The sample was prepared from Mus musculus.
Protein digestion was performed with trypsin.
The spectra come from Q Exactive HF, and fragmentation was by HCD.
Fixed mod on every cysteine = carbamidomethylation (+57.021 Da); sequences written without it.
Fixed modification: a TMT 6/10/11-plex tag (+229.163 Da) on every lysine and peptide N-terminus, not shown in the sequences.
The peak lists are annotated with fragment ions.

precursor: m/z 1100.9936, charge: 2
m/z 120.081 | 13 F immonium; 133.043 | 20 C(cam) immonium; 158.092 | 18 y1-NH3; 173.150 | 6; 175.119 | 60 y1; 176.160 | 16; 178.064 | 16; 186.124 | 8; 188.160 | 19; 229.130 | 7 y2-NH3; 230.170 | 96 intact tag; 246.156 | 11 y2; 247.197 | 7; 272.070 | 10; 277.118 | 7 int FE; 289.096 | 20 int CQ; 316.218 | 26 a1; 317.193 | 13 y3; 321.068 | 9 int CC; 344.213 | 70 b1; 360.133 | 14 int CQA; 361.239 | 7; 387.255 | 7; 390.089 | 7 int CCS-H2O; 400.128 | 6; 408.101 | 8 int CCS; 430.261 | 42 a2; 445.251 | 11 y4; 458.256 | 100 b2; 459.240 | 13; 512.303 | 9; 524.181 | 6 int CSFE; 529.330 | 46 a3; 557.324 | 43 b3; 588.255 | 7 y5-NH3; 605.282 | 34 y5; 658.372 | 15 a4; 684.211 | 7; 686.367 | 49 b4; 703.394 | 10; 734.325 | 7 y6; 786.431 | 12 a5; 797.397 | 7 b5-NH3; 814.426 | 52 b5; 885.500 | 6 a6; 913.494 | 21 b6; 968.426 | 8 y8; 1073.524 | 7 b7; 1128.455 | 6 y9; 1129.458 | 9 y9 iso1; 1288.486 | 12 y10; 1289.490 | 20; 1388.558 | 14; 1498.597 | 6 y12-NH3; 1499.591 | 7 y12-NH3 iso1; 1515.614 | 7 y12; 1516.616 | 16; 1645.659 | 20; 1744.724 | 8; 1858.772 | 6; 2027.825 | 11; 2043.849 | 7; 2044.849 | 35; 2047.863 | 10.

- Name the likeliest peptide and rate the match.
  NNVEQVCCSFECQAAR
Confidence in the match: 99%
Other contenders: -

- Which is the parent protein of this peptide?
  Collagen alpha-1(VI) chain (Col6a1, Q04857), residues 240 to 255.

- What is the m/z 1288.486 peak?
  m/z 1288.486: y10, the last 10 residues (CCSFECQAAR), charge 1+.

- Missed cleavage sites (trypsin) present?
  No missed cleavages.

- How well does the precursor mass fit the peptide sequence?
  theoretical_mz=1100.9904; error=+2.9 ppm.